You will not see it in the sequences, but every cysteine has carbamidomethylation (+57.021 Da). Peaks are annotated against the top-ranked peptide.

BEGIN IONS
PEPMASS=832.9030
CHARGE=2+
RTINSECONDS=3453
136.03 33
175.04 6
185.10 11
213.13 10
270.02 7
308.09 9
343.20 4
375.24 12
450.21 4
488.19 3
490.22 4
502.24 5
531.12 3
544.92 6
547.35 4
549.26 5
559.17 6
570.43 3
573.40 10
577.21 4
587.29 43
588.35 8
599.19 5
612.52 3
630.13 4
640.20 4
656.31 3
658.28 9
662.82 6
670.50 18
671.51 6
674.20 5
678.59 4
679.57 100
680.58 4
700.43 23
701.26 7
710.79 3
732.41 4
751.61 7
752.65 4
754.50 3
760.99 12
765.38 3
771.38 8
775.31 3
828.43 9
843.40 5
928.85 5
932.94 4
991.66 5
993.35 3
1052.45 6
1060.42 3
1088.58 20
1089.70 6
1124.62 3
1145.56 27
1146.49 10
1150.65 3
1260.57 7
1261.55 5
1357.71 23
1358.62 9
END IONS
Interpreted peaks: 175.04 y1, 375.24 y3, 490.22 y4, 587.29 y5, 700.43 y6, 828.43 y7, 1088.58 y9, 544.92 y9++, 1145.56 y10, 573.40 y10++, 1260.57 y11, 1357.71 y12, 679.57 y12++, 760.99 y13++, 308.09 b3, 577.21 b6, 674.20 b7, 670.50 y12-H2O++, 502.24 b5-H2O, 559.17 b6-H2O, 656.31 b7-H2O, 1060.42 b10-H2O, 549.26 a6, 136.03 imm(Y), 588.35 y5 iso1, 701.26 y6 iso1, 1089.70 y9 iso1, 1146.49 y10 iso1, 1261.55 y11 iso1, 1358.62 y12 iso1
Call: SGYPDGPYQLPDSLR
Conf.: 99%
Matched intensity: 72%
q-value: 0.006
Order taken from the database: S1-G2, S13-L14

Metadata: Proteins were proteolysed with trypsin. Tandem mass spectra were obtained on Orbitrap Fusion by means of HCD fragmentation. Fragment tolerance: 0.5 m/z.